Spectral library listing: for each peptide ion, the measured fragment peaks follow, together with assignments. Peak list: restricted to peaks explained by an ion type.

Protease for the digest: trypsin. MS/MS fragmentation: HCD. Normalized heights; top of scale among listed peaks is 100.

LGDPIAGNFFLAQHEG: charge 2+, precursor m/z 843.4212
(120.0811 15)[immonium F] (171.1133 9)[b2+]
(173.0560 7)[internal-GD] (183.1495 100)[internal-PI-CO]
(185.0923 7)[internal-DP-CO] (211.1443 50)[internal-PI]
(213.0869 12)[internal-DP] (243.1097 6)[internal-AGN]
(249.0982 11)[internal-HE-H2O] (267.1085 11)[internal-HE]
(270.1083 18)[internal-GDP] (282.1813 27)[internal-PIA]
(286.1397 41)[b3+] (326.1714 14)[internal-DPI]
(337.1620 8)[internal-AQH] (342.1412 55)[y3+]
(355.1997 9)[a4+] (383.1927 28)[b4+]
(408.2257 6)[internal-FFL] (452.1900 16)[y4-H2O+]
(453.1753 17)[y4-NH3+] (466.2091 10)[internal-GNFF]
(468.2815 13)[a5+] (470.1972 14)[y4+]
(496.2772 16)[b5+] (541.2360 38)[y5+]
(567.3148 19)[b6+] (654.3206 25)[y6+]
(700.8526 14)[y13++] (701.3520 20)[y13++ isotope]
(801.3903 22)[y7+] (948.4654 14)[y8+]
(1062.5063 10)[y9+] (1119.5225 40)[y10+]
(1190.5591 49)[y11+] (1303.6436 8)[y12+]
(1304.6416 9)[y12+ isotope]
Probability: 0.99

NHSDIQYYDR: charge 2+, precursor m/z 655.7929
(101.0715 24)[immonium Q] (110.0718 100)[immonium H]
(136.0761 21)[immonium Y] (175.1194 53)[y1+]
(224.1143 15)[a2+] (235.0824 70)[b2-NH3+]
(252.1094 80)[b2+] (437.1407 10)[b4-NH3+]
(453.2118 11)[y3+] (589.7634 16)[y9-H2O++]
(598.7705 14)[y9++] (616.2712 20)[y4+]
(646.7869 10)[parent-H2O++] (647.2781 25)[parent-NH3++]
(744.3259 13)[y5+] (857.4086 21)[y6+]
(972.4368 26)[y7+] (1059.4771 88)[y8+]
Probability: 0.99

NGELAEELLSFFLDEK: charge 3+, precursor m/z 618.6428
(129.1022 52)[y1-H2O+] (130.0863 17)[y1-NH3+]
(147.1130 47)[y1+] (172.0723 31)[b2+]
(258.1437 44)[y2-H2O+] (276.1568 37)[y2+]
(284.0879 28)[b3-NH3+] (301.1139 41)[b3+]
(391.1829 37)[y3+] (504.2657 50)[y4+]
(651.3425 52)[y5+] (798.4064 51)[y6+]
(885.4281 100)[y7+]
Probability: 0.99

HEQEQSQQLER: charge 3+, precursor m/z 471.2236
(101.0715 75)[immonium Q] (102.0555 47)[immonium E]
(110.0718 89)[immonium H] (112.0874 9)[immonium R-NH3]
(158.0926 11)[y1-NH3+] (175.1192 100)[y1+]
(198.0873 12)[b3++] (216.0982 22)[internal-QS]
(229.1297 9)[internal-QQ-CO] (239.1136 17)[a2+]
(240.0984 30)[internal-EQ-H2O] (243.1335 8)[internal-LE]
(249.0980 10)[b2-H2O+] (257.1245 8)[internal-QQ]
(258.1084 9)[internal-EQ] (262.6085 14)[b4++]
(264.1505 10)[y4-H2O++] (267.1092 62)[b2+]
(286.1516 9)[y2-H2O+] (287.1340 15)[y2-NH3+]
(304.1619 49)[y2+] (326.6400 14)[b5++]
(361.1489 25)[b6-H2O++] (370.1565 8)[b6++]
(377.1570 60)[b3-H2O+] (395.1680 47)[b3+]
(417.2466 71)[y3+] (496.2145 10)[a4+]
(506.1992 9)[b4-H2O+] (507.1872 8)[b4-NH3+]
(524.2097 74)[b4+] (527.2949 18)[y4-H2O+]
(528.2807 33)[y4-NH3+] (545.3052 95)[y4+]
(652.2697 36)[b5+] (656.3373 39)[y5-NH3+]
(673.3661 37)[y5+] (721.2915 16)[b6-H2O+]
(722.2816 8)[b6-NH3+] (739.2995 9)[b6+]
(760.3973 46)[y6+]
Probability: 0.99

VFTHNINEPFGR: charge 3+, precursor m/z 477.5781
(102.0556 24)[immonium E] (110.0718 46)[immonium H]
(120.0812 100)[immonium F] (158.0925 9)[y1-NH3+]
(175.1194 22)[y1+] (219.1497 26)[a2+]
(232.1402 22)[y2+] (238.6346 18)[y4++]
(247.1442 6)[b2+] (353.1562 10)[internal-THN]
(365.1923 7)[internal-HNI] (379.2090 33)[y3+]
(386.1802 6)[internal-FTH] (459.2353 10)[y4-NH3+]
(500.2262 8)[internal-FTHN] (542.2715 8)[y9++]
(587.2980 6)[y5-H2O+] (599.2955 11)[b5+]
(605.3019 8)[y5+] (712.3846 8)[b6+]
(719.3476 16)[y6+] (832.4368 7)[y7+]
(929.4487 7)[y8-NH3+] (946.4730 18)[y8+]
Probability: 0.99